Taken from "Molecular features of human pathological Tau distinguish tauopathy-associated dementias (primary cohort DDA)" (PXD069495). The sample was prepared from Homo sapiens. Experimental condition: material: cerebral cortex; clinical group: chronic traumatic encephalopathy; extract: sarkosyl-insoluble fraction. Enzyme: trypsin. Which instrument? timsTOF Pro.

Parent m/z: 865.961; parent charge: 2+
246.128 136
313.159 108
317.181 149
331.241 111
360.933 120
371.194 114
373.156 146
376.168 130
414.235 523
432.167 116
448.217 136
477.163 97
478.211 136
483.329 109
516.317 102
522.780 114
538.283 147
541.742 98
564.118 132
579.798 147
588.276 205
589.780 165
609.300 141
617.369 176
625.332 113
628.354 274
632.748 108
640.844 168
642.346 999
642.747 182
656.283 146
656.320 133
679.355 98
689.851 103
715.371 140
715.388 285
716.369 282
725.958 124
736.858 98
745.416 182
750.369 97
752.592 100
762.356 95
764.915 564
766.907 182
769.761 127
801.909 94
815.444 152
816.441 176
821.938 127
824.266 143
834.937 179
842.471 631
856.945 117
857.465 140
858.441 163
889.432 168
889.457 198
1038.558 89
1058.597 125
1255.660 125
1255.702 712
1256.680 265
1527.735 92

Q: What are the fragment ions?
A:
516.317 y5+
617.369 y6+ +T
745.416 y7+ +Q
842.471 y8+ +P
1255.702 y12+
628.354 y12++
715.371 y13++ +C[Propionamide]
764.915 y14++ +V
815.444 y15++ +T
889.457 b8+
656.320 b6-H2O+
856.945 parent-H2O++
317.181 int(TSK)
373.156 int(C[Propionamide]PT)
414.235 int(PTSK)
625.332 int(PQTQGL)

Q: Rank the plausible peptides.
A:
  TTVC[Propionamide]PTSKPQTQGLAK | secure, 99%

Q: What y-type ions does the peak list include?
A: y5, y6, y7, y8, y12, y13, y14 and y15.